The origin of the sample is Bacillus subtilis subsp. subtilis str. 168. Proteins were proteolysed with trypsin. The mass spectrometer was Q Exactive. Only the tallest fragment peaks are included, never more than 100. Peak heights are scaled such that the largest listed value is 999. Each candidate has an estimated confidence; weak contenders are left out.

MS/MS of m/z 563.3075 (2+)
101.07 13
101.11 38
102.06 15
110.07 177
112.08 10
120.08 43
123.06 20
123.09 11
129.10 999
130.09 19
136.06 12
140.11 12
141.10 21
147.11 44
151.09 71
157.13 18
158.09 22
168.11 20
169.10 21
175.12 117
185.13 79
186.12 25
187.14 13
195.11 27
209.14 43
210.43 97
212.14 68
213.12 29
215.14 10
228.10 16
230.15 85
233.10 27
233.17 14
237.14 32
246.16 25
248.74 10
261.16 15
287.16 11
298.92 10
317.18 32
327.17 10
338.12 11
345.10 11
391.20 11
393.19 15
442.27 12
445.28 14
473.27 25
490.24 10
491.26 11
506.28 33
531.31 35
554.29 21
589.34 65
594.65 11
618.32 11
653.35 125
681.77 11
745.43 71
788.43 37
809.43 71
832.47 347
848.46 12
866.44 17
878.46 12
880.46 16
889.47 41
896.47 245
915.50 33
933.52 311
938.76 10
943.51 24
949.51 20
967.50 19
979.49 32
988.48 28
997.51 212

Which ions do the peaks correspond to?
832.47,y8-CH4SO
933.52,y9-CH4SO
896.47,y8
997.51,y9
653.35,y5
175.12,y1
230.15,b2
745.43,y7-CH4SO
809.43,y7
212.14,b2-H2O
589.34,y5-CH4SO
120.08,imm(F)
101.11,a1
531.31,parent-CH4SO 2+
506.28,y4
979.49,y9-H2O
237.14,b5 2+
317.18,b3
213.12,b2-NH3
473.27,b5
246.16,y2
158.09,y1-NH3
554.29,parent-H2O 2+
880.46,b8
393.19,y3
445.28,a5
878.46,y8-H2O
391.20,int(SGVF)

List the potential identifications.
KTSGVFIM[Oxidation]AR
Conf.: 0.99

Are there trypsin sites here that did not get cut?
Count: 1. Location: after K1.

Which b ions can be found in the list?
b2, b3, b5 and b8.

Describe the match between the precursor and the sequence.
The calculated m/z comes out at 563.3079, for an error of -0.7 ppm.